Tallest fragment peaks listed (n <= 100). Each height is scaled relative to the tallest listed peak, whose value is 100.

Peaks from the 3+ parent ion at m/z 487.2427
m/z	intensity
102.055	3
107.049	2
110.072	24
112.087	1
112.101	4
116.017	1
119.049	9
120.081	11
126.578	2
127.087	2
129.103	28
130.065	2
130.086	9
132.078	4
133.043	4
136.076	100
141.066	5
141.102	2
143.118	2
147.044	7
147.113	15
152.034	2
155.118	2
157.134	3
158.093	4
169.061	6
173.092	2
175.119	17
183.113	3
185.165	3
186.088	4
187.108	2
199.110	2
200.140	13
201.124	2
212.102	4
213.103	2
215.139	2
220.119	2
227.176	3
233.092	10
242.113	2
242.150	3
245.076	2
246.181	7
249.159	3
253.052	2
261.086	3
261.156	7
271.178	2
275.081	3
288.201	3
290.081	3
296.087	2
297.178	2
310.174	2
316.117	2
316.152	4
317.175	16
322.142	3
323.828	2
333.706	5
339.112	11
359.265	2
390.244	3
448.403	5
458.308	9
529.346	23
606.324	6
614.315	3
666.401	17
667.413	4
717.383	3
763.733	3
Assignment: YNC(+57.02)ENLHAGILR
Confidence: 99%
Close rivals: none
Mods: carbamidomethylation on C3
Elemental formula: C62H98N20O19S
Error: +1.7 ppm
Intensity explained: 47%
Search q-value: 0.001
Neutral mass: 1458.706 Da
Assignments: 102.055 immonium E | 110.072 immonium H | 112.087 immonium R-NH3 | 133.043 immonium C(cam) | 136.076 immonium Y | 158.093 y1-NH3 | 175.119 y1 | 227.176 IL internal | 242.150 AGI internal | 261.086 b2-NH3 | 271.178 y2-NH3 | 275.081 NC(+57.02) internal | 288.201 y2 | 290.081 C(+57.02)E internal | 333.706 y6++ | 390.244 y7++ | 458.308 y4 | 529.346 y5 | 666.401 y6

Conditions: Protease: trypsin. Analysis was carried out on Q Exactive.